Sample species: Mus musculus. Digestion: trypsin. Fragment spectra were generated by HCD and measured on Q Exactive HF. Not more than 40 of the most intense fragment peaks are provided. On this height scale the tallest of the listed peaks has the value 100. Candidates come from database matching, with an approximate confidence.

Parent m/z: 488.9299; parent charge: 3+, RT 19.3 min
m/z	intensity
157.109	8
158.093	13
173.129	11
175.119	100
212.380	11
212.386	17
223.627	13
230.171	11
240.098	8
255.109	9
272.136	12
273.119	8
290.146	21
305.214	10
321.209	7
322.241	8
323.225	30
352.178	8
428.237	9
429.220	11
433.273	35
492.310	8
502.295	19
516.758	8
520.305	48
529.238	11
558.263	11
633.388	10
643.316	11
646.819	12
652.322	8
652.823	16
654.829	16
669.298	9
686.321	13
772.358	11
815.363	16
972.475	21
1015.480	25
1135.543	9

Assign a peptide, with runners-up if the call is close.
{"(+304.21)-QSLEQERDR": "99%"}

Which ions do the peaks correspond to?
mz,ion
157.109,y1-H2O
158.093,y1-NH3
175.119,y1
223.627,y3 2+
272.136,y2-H2O
273.119,y2-NH3
290.146,y2
305.214,tag ion
352.178,y5 2+
428.237,y3-H2O
429.220,y3-NH3
433.273,b1
492.310,a2
502.295,b2-H2O
516.758,y8 2+
520.305,b2
529.238,internal-QERD
558.263,y4-NH3
633.388,b3
686.321,y5-NH3
815.363,y6-NH3
1015.480,y8-NH3

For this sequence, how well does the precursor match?
The m/z should be 488.9290 in theory, so the error is +1.7 ppm.

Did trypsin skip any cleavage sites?
1 found, after R7.

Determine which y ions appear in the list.
y1, y2, y3, y5 and y8.

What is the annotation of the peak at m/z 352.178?
The signal at m/z 352.178 is annotated y5 2+: the last 5 residues (QERDR), charge 2+.